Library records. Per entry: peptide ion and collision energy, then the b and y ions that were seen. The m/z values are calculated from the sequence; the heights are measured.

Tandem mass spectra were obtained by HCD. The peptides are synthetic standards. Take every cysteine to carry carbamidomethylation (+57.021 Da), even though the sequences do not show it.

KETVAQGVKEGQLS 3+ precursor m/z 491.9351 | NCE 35
106.050	100	y1
219.134	27	y2
258.145	25	b2
265.153	4	b5^2
329.182	13	b6^2
357.693	3	b7^2
359.193	13	b3
458.261	44	b4
473.254	2	y9^2
529.298	37	b5
535.796	9	b10^2
558.306	2	y11^2
564.306	24	b11^2
628.336	27	b12^2
657.357	18	b6
661.352	13	y6
673.352	6	y13^2
684.878	4	b13^2
714.378	20	b7
760.420	3	y7
813.446	52	b8
817.441	10	y8
941.541	4	b9
1127.605	2	b11

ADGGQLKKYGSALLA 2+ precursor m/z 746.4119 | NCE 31
187.071	30	b2
203.139	57	y2
244.093	23	b3
301.114	14	b4
316.223	12	y3
429.173	49	b5
542.257	42	b6
588.804	28	b12^2
645.346	100	b13^2
653.380	61	y13^2
670.352	23	b7
694.377	21	y7
701.888	76	b14^2
710.893	17	y14^2
798.447	21	b8
822.472	24	y8
950.567	11	y9
961.510	16	b9
1018.532	10	b10
1063.651	14	y10
1176.601	20	b12
1289.685	27	b13

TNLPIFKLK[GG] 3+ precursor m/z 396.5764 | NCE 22
216.098	66	b2
251.671	1	y3^2
261.156	7	y1
325.205	3	y4^2
329.182	18	b3
374.240	8	y2
381.747	4	y5^2
426.235	11	b4
430.274	100	y6^2
486.816	42	y7^2
502.335	9	y3
539.319	3	b5
649.403	38	y4
686.387	2	b6
762.487	14	y5
859.540	15	y6

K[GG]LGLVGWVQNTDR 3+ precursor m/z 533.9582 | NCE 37
175.119	34	y1
290.146	7	y2
317.151	2	y5^2
356.229	9	b2
391.194	12	y3
413.251	8	b3
505.237	50	y4
526.335	16	b4
625.403	15	b5
633.295	100	y5
682.425	33	b6
732.363	46	y6
868.504	22	b7
918.443	5	y7
967.572	2	b8
975.464	8	y8

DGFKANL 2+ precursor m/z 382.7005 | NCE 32
132.102	74	y1
173.056	38	b2
246.145	13	y2
317.182	4	y3
320.124	20	b3
445.277	56	y4
448.219	19	b4
519.256	100	b5
592.345	19	y5
633.299	37	b6
649.367	9	y6

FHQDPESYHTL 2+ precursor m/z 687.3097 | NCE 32
233.150	9	y2
285.135	100	b2
370.208	21	y3
413.193	21	b3
528.220	26	b4
571.239	10	b9^2
613.775	21	y10^2
841.348	5	b7
846.399	35	y7
961.426	12	y8
1004.411	19	b8
1089.485	12	y9

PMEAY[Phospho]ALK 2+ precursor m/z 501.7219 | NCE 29
147.113	20	y1
229.101	31	b2
260.197	6	y2
331.234	7	y3
358.143	14	b3
429.180	6	b4
453.196	4	y7^2
574.264	10	y4
645.301	34	y5
672.210	8	b5
743.247	20	b6
774.343	55	y6
856.331	6	b7
905.384	100	y7

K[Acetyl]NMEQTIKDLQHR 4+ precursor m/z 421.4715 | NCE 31
156.593	7	y2^2
175.119	47	y1
277.164	13	y4^2
285.156	74	b2
312.178	61	y2
334.677	4	y5^2
398.725	63	y6^2
416.196	45	b3
440.236	37	y3
455.267	22	y7^2
505.791	34	y8^2
545.239	20	b4
553.320	54	y4
565.779	8	b9^2
569.820	16	y9^2
622.321	2	b10^2
634.341	30	y10^2
668.347	100	y5
673.297	3	b5
699.862	11	y11^2
796.442	57	y6
1010.574	4	y8

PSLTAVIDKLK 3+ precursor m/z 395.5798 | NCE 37
147.113	49	y1
185.092	80	b2
260.197	88	y2
298.176	44	b3
308.705	3	y5^2
388.292	67	y3
399.224	45	b4
503.319	100	y4
616.403	62	y5
715.471	12	y6
786.508	8	y7
887.556	6	y8

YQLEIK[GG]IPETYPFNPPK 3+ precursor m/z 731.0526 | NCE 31
147.113	2	y1
171.113	1	y3^2
244.166	8	y2
292.129	91	b2
341.218	71	y3
350.195	13	y6^2
405.213	22	b3
431.727	3	y7^2
455.261	12	y4
534.256	25	b4
595.298	47	y10^2
602.330	7	y5
647.340	18	b5
651.840	5	y11^2
665.356	2	b10^2
699.382	89	y6
772.909	3	y12^2
829.451	5	y13^2
862.446	21	y7
889.478	16	b6
950.514	3	y15^2
963.493	33	y8
1002.562	14	b7
1092.536	11	y9
1189.589	100	y10
1302.673	12	y11
1329.705	2	b10